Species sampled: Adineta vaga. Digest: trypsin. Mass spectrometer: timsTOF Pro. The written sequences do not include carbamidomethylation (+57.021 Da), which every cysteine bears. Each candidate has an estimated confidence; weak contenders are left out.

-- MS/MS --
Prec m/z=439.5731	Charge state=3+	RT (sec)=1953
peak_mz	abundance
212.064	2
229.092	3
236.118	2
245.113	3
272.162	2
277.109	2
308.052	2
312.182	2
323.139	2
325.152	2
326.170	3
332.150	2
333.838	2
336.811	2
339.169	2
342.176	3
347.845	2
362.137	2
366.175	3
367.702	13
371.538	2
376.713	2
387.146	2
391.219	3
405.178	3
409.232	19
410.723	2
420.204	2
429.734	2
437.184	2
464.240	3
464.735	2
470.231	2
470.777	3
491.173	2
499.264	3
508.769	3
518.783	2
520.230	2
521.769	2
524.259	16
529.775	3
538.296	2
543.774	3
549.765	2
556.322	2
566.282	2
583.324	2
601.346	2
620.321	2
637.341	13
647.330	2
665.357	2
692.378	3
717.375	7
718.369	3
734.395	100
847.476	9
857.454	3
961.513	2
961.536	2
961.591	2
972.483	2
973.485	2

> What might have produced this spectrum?
AGINNLPLDHPR, 0.99

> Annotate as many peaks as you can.
  409.232 y3
  524.259 y4
  637.341 y5
  734.395 y6
  367.702 y6(2+)
  847.476 y7
  961.513 y8
  538.296 y9(2+)
  470.231 b5
  583.324 b6
  391.219 y3-18
  620.321 y5-17
  717.375 y6-17
  529.775 y9-17(2+)
  339.169 b4-17
  566.282 b6-17
  229.092 internal NN
  326.170 internal PLD
  342.176 internal INN
  366.175 internal LDH

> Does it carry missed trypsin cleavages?
There are none.

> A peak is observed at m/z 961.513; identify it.
It is y8 at m/z 961.513: the last 8 residues (NLPLDHPR), charge 1+.

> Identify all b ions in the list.
b5 and b6.